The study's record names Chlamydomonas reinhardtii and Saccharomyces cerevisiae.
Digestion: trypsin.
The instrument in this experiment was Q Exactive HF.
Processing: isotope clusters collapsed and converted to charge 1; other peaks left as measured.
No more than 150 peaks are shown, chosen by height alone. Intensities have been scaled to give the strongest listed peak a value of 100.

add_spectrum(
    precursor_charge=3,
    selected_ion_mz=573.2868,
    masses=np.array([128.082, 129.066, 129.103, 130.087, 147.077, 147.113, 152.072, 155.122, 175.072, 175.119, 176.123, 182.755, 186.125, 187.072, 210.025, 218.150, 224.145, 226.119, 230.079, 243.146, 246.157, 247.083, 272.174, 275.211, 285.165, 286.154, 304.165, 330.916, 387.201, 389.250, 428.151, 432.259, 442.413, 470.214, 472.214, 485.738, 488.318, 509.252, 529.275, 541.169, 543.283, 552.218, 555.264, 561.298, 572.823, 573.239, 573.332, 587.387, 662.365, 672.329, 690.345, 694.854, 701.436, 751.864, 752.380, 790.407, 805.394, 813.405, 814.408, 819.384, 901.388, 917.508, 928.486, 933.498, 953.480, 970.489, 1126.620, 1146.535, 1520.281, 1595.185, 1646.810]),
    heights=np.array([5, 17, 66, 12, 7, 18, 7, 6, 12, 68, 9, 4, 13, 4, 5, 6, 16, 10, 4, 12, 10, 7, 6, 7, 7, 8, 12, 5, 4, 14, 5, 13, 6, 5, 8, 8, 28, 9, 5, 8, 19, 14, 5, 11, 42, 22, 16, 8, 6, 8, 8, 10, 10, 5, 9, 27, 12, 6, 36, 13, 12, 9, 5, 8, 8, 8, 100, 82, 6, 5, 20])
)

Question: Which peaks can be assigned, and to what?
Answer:
y1-H2O	129.103
y4	488.318
y15	1646.810
y1	147.113
b2	129.066
y3	389.250
y1-NH3	130.087
y12++	694.854
y6	701.436
y8	917.508
y5	587.387
y2	275.211

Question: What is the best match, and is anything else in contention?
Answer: AGSNDNNKDTNVVNKK
Match confidence: almost certain

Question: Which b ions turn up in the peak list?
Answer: b2.